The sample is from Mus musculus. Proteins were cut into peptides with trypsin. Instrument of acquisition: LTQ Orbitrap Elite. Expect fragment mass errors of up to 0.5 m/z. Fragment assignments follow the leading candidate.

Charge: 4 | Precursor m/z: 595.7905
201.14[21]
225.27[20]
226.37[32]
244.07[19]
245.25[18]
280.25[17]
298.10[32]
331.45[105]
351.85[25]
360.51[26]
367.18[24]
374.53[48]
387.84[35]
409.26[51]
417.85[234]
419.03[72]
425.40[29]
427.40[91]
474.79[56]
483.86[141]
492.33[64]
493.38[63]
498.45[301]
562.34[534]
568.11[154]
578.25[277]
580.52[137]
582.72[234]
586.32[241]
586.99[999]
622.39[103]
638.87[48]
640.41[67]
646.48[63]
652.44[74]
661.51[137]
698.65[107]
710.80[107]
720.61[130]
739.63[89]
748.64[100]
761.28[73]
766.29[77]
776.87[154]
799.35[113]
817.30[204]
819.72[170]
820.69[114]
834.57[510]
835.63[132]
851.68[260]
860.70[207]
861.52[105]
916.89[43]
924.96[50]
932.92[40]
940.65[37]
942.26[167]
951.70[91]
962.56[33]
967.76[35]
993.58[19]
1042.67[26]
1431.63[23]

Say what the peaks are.
m/z 280.25: y2-H2O
m/z 298.10: y2
m/z 331.45: y5^2+
m/z 409.26: y3-H2O
m/z 427.40: y3
m/z 498.45: y4
m/z 652.44: b5
m/z 661.51: y5
m/z 710.80: y18^3+
m/z 748.64: y6
m/z 766.29: b13^2+
m/z 817.30: b14^2+
m/z 851.68: b15-H2O^2+
m/z 860.70: b15^2+
m/z 932.92: b16-H2O^2+
m/z 942.26: b16^2+
m/z 1431.63: y12

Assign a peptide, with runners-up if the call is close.
YSTYHVPTK(+8)EETSTSYAELR(+10)
P(correct): 99%

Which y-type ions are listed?
y2, y3, y4, y5, y6, y12 and y18.